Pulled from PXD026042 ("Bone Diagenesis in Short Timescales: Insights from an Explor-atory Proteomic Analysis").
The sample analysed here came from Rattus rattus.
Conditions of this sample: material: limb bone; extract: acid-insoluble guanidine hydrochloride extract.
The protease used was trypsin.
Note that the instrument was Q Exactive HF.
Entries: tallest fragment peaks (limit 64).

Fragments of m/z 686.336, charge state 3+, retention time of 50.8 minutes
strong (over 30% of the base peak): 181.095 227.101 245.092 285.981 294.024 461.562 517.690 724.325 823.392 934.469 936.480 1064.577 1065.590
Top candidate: YQNFDPEVKLVQNFC(+57.02)R
ID confidence: high
Calculated mass: 2055.9836 Da
Matched intensity: 33%
Bond coverage: 4 of 15
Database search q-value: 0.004
Observed mass: 2055.986 Da
Peaks accounted for: y5 = 724.325; y6 = 823.392; y7 = 936.480; y8 = 1064.577